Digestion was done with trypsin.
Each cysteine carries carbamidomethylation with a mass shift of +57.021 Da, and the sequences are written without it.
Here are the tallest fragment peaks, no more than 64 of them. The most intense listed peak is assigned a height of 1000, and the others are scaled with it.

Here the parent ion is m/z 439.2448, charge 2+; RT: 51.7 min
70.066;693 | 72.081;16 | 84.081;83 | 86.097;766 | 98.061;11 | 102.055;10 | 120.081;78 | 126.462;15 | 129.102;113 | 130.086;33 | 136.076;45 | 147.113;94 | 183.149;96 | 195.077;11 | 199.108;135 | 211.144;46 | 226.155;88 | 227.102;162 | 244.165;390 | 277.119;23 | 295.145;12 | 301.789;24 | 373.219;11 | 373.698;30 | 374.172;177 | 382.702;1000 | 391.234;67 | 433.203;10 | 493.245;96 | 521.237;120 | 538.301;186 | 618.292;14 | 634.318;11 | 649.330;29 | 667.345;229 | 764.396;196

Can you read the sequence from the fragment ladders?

Given a precursor m/z of 439.2448 and a charge of 2+, the neutral mass equals 876.475 Da.

Starting from water plus a proton (19.018), the y series reads from the C-terminus:
y1 147.113: +128.095 = K
y2 244.165: +97.052 = P
y3 391.234: +147.069 = F
y4 538.301: +147.067 = F
y5 667.345: +129.044 = E
y6 764.396: +97.051 = P
Spacing between the final y ion and MH+: 113.09 = L/I

b series from the N-terminal end, starting value H+ (1.007):
b2 211.144: +210.137 = a gap, perhaps L/I + P
b ion 634.318: +423.174 = a stretch of undetermined residues
Subtracting water and the last b ion from MH+: 225.15 = a gap, perhaps K + P

Peptide match LPEFFPK; calc. mass 876.475 Da. These steps cannot tell L from I.

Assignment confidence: very high
Identified fragments:
147.113 y1
244.165 y2
391.234 y3
538.301 y4
667.345 y5
764.396 y6
382.702 y6++
211.144 b2
634.318 b5
129.102 y1-H2O
130.086 y1-NH3
226.155 y2-H2O
649.330 y5-H2O
373.698 y6-H2O++
183.149 a2
199.108 PE-CO internal
227.102 PE internal
277.119 EF internal
295.145 FF internal
374.172 PEF internal
521.237 PEFF internal
618.292 PEFFP internal
70.066 immonium P
84.081 immonium K-NH3
86.097 immonium L/I
102.055 immonium E
120.081 immonium F